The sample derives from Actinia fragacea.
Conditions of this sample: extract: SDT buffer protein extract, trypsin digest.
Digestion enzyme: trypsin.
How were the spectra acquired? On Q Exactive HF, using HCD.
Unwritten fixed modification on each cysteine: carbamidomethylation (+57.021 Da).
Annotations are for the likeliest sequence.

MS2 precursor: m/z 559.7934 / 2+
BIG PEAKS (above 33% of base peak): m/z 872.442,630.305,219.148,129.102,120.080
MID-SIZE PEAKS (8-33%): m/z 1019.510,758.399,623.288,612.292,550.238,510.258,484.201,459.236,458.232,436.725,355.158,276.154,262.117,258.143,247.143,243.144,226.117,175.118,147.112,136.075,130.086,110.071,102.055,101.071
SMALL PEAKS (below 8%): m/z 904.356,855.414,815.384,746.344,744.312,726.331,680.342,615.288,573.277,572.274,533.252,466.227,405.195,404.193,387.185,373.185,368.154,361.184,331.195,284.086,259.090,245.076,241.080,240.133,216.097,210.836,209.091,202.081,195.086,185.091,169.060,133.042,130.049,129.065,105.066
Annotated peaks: 147.11: y1 +K, 276.15: y2 +E, 405.20: y3 +E, 533.25: y4 +Q, 630.31: y5 +P, 758.40: y6 +K, 872.44: y7 +N, 436.73: y7^2, 1019.51: y8 +F, 510.26: y8^2, 247.14: b2 +VF, 361.18: b3 +N, 129.10: y1-H2O, 130.09: y1-NH3, 258.14: y2-H2O, 387.19: y3-H2O, 612.29: y5-H2O, 855.41: y7-NH3, 219.15: a2, 226.12: internal-PQ, 241.08: internal-EE-H2O, 243.14: internal-NK, 259.09: internal-EE, 262.12: internal-FN, 355.16: internal-PQE, 484.20: internal-PQEE, 101.07: imm. Q, 102.06: imm. E, 120.08: imm. F
Ranked matches: {"VFNKPQEEK": "99%"}
Elemental formula: C50H79N13O16
Precursor error: -4.0 ppm
Backbone bonds with an ion: 8 of 8
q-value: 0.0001
From protein: Ubiquitin-ribosomal protein eS31 fusion protein (LOC116302103, A0A6P8IJS6)
Termini: one end was not made by the enzyme